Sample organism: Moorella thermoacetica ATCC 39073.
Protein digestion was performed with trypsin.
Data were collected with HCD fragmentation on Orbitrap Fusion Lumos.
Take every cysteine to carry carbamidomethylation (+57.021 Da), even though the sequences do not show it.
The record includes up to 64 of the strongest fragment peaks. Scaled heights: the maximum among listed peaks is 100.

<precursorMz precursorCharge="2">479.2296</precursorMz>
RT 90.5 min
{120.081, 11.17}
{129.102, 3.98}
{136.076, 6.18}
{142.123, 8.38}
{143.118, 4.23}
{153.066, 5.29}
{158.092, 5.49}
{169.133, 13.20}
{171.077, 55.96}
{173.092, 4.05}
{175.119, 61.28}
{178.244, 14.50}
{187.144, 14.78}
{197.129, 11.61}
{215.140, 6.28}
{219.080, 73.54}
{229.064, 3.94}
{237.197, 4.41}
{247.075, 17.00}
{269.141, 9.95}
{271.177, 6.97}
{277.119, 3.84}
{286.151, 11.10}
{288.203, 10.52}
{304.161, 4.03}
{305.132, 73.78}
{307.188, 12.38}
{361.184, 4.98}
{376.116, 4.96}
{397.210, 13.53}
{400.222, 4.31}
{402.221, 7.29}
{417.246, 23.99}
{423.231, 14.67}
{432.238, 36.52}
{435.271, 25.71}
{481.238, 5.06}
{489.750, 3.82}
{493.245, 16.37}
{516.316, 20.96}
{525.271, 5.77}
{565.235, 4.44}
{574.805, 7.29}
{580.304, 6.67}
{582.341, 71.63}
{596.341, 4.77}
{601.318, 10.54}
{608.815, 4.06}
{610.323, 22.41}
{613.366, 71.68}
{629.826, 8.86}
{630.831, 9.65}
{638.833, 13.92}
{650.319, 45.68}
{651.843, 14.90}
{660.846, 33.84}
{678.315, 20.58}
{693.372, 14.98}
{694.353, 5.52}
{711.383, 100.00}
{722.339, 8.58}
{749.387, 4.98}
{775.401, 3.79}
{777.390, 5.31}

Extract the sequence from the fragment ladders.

The precursor sits at m/z 479.2296 with charge 2+, so the neutral mass is 956.445 Da.

y series, reading in from the C-terminus, initial value water plus a proton (19.018):
y1 175.119: +156.101 = R
y2 288.203: +113.084 = L/I
y3 435.271: +147.068 = F
y4 582.341: +147.070 = F
y5 711.383: +129.042 = E
Subtracting the last y ion from MH+: 246.07 = a gap, perhaps D + M

The b series goes from the N-terminus, and its starting value is a proton (1.007):
b2 247.075: +246.068 = a gap, perhaps D + M
b3 376.116: +129.041 = E

These steps get as far as (246.068 Da)EFFLR, leaving the gaps open. Read L as L or I.

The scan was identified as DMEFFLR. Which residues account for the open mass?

The gap of 246.068 is DM, calculated 246.067.
Peptide mass: 956.443 Da (calculated).

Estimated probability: 99%
Peak assignments:
y1: 175.119
y2: 288.203
y3: 435.271
y4: 582.341
y5: 711.383
b2: 247.075
b3: 376.116
y1-17: 158.092
y2-17: 271.177
y5-18: 693.372
y5-17: 694.353
b2-18: 229.064
a2: 219.080
imm F: 120.081